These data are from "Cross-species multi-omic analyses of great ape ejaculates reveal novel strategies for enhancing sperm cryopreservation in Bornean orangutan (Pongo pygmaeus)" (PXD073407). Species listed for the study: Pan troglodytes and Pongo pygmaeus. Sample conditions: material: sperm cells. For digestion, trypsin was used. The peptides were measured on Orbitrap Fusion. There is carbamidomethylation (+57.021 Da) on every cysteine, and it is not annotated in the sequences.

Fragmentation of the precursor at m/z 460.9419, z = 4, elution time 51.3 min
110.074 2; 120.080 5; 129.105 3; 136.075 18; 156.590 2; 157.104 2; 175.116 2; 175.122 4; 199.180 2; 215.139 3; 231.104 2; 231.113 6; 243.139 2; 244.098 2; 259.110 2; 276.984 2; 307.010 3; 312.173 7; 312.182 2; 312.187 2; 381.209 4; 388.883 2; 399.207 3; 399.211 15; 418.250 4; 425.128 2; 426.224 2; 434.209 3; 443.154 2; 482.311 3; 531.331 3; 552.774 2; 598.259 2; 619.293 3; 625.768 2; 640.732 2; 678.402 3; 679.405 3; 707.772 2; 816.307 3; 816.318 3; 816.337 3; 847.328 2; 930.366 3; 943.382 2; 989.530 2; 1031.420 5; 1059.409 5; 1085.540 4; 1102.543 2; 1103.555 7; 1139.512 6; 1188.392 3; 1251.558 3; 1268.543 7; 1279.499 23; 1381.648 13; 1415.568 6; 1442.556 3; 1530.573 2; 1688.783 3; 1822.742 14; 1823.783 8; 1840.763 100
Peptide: LISWYDNEYGYSHR with a calcium ion in place of two protons (+37.947 Da) (unlocalised) (confidence 0.90)
From protein: Glyceraldehyde-3-phosphate dehydrogenase (GAPDHS, H2QG30) | Location: 382-395
Identified fragments:
110.074,immonium H
136.075,immonium Y
156.590,y2^2
175.122,y1
199.180,a2
312.182,y2
399.211,y3
619.293,y5
816.318,b6
930.366,b7
1031.420,a8
1059.409,b8
1279.499,b10
1442.556,b11
1840.763,precursor